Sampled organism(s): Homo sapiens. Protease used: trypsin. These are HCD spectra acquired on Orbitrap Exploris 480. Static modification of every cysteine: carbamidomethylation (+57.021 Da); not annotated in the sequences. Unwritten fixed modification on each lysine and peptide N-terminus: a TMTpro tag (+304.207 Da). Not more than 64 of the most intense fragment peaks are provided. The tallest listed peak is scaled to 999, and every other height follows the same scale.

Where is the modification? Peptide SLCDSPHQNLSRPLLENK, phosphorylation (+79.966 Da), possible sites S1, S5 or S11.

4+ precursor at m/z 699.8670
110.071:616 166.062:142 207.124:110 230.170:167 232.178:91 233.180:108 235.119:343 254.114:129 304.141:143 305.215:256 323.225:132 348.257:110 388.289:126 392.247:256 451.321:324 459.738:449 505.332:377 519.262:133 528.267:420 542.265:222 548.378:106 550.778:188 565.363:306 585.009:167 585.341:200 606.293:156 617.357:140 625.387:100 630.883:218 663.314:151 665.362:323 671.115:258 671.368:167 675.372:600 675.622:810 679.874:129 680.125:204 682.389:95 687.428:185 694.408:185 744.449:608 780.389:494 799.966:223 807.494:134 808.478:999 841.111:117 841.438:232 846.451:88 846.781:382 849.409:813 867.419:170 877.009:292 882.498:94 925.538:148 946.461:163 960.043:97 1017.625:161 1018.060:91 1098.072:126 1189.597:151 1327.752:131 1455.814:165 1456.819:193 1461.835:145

b2+ at 505.332, b3+ at 665.362 and b4+ at 780.389: consistent with S5, not with S1. Fits S5, not S11: y10++ at 744.449, y11++ at 808.478 and y12++ at 877.009. The peptide is SLCDS(+79.97)PHQNLSRPLLENK, with the modification on S5.

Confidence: almost certain, 99%
Labelled peaks: {"y1+": 451.321, "y2+": 565.363, "y3+": 694.408, "y4+": 807.494, "y6+": 1017.625, "y8++": 630.883, "y9++": 687.428, "y10++": 744.449, "y11++": 808.478, "y12++": 877.009, "y12+++": 585.009, "y13++": 925.538, "y13+++": 617.357, "b1+": 392.247, "b2+": 505.332, "b3+": 665.362, "b4+": 780.389, "y11-NH3++": 799.966, "y14-H3PO4++": 960.043, "b5-H3PO4+": 849.409, "b6-H3PO4+": 946.461, "b7-H3PO4++": 542.265, "b8-H3PO4++": 606.293, "b9-H3PO4++": 663.314, "precursor-H3PO4++++": 675.372, "int. PH-CO": 207.124, "int. PH": 235.119, "imm(H)": 110.071, "tag ion": 305.215, "y12+++ isotope": 585.341, "precursor-H3PO4++++ isotope": 675.622}